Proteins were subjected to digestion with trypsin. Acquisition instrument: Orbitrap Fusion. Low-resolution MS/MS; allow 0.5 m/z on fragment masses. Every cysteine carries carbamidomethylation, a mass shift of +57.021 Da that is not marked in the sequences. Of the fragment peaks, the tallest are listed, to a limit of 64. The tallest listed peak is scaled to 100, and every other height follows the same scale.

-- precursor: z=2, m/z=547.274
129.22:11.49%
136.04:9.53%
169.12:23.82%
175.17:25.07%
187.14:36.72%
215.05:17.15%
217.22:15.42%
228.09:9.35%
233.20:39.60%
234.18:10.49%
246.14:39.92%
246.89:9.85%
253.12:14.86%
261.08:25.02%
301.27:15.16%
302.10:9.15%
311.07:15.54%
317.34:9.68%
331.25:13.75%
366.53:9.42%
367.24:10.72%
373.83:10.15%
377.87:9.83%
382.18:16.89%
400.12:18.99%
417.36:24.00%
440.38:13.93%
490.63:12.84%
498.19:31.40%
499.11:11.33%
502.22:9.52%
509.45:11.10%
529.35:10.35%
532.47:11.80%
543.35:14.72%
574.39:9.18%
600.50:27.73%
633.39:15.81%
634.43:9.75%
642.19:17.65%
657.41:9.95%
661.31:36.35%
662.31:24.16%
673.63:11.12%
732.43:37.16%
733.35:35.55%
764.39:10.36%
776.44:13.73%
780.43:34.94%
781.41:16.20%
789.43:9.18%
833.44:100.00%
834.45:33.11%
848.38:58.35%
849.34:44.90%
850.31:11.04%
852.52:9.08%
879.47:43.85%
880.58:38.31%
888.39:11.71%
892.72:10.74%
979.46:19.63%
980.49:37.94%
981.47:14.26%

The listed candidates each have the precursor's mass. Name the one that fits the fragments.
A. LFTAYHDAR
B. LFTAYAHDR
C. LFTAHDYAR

A: LFTAYHDAR. The matched b and y ions number 15 for A, 11 for B and 12 for C.

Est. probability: 99%
Interpreted peaks: 175.17 is y1; 246.14 is y2; 498.19 is y4; 661.31 is y5; 331.25 is y5++; 732.43 is y6; 833.44 is y7; 417.36 is y7++; 980.49 is y8; 261.08 is b2; 848.38 is b7; 228.09 is y2-H2O; 233.20 is a2; 136.04 is Imm-Y; 499.11 is y4 13C; 834.45 is y7 13C; 981.47 is y8 13C